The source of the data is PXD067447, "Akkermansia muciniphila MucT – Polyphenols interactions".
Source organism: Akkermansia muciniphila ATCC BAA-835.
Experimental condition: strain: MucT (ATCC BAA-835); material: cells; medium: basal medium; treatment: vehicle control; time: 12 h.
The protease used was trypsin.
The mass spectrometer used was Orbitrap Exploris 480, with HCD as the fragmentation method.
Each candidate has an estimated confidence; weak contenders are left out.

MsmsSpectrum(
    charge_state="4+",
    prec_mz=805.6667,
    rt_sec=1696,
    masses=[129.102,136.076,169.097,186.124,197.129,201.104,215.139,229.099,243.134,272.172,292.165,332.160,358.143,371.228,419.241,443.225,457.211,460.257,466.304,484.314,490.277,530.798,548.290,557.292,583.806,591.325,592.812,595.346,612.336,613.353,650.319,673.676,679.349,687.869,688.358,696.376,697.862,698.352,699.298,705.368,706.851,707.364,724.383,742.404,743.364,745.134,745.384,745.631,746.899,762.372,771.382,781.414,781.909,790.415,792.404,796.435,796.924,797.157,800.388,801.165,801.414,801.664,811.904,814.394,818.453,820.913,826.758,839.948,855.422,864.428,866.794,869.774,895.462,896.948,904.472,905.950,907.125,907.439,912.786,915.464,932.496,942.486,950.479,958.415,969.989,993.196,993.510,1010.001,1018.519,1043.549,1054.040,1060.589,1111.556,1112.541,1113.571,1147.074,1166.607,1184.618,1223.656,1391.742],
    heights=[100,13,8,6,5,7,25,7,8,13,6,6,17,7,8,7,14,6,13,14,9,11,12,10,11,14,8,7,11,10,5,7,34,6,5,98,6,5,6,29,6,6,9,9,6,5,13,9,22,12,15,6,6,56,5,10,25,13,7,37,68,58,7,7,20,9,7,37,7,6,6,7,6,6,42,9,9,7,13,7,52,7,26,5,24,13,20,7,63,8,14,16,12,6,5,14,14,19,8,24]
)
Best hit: ELKLEEGKADAPMEVSTPAYKNLNTAFPR, confident
Modifications: none; Calculated monoisotopic mass: 3218.6282 Da; Intensity explained: 81%; Backbone bonds with an ion: 24 of 28; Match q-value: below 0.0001; Precursor neutral mass: 3218.638 Da
Interpreted peaks:
mz,ion
272.172,y2
419.241,y3
490.277,y4
591.325,y5
705.368,y6
818.453,y7
932.496,y8
1060.589,y9
530.798,y9^2
1223.656,y10
612.336,y10^2
1391.742,y12
696.376,y12^2
746.899,y13^2
790.415,y14^2
839.948,y15^2
904.472,y16^2
969.989,y17^2
1018.519,y18^2
679.349,y18^3
1054.040,y19^2
1111.556,y20^2
1147.074,y21^2
826.758,y23^3
869.774,y24^3
912.786,y25^3
950.479,y26^3
745.134,y27^4
243.134,b2
371.228,b3
484.314,b4
613.353,b5
742.404,b6
1113.571,b10
557.292,b10^2
1184.618,b11
592.812,b11^2
706.851,b13^2
771.382,b14^2
820.913,b15^2
864.428,b16^2
915.464,y8-NH3
687.869,y12-NH3^2
781.909,y14-NH3^2
895.462,y16-H2O^2
1010.001,y18-NH3^2
466.304,b4-H2O
595.346,b5-H2O
724.383,b6-H2O
781.414,b7-H2O
548.290,b10-H2O^2
1166.607,b11-H2O
583.806,b11-H2O^2
697.862,b13-H2O^2
698.352,b13-NH3^2
762.372,b14-H2O^2
811.904,b15-H2O^2
855.422,b16-H2O^2
905.950,b17-H2O^2
215.139,a2
801.165,precursor-H2O^4
169.097,internal AP
186.124,internal GK
201.104,internal PM-CO
229.099,internal PM
292.165,internal YK
332.160,internal PAY
358.143,internal PME
443.225,internal NLNT
457.211,internal PMEV
460.257,internal PAYK
136.076,imm. Y
745.384,y27^4 13C
745.631,y27^4 13C2
801.414,precursor-H2O^4 13C
801.664,precursor-H2O^4 13C2